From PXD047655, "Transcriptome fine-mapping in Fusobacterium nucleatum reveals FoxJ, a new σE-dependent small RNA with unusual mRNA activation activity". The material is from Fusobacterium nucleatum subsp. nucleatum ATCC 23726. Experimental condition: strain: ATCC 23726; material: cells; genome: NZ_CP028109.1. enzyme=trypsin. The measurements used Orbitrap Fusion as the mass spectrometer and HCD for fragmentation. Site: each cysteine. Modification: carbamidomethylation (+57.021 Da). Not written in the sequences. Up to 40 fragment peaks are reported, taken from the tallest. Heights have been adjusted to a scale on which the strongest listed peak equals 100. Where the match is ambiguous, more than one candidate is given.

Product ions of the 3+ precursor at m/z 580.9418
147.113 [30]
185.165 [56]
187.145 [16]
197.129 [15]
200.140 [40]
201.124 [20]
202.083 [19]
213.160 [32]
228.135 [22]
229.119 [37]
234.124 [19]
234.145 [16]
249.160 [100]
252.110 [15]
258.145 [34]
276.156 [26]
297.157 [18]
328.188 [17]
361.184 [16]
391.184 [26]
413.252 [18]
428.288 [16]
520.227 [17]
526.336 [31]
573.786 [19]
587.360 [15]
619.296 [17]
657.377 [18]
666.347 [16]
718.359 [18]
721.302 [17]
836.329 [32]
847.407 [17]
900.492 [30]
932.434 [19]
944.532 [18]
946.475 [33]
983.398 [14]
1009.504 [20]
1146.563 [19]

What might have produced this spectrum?
KGQVLMTFDDDETNK
Confidence in the match: very high
Alternative assignments: none found

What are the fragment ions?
[(836.329, "y7"), (526.336, "b5"), (147.113, "y1"), (413.252, "b4"), (657.377, "b6"), (297.157, "b3-NH3"), (721.302, "y6"), (983.398, "y8")]

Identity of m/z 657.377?
m/z 657.377 is b6: the first 6 residues (KGQVLM), charge 1+.

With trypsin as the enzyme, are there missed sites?
The chain stayed uncut after K1, which makes 1.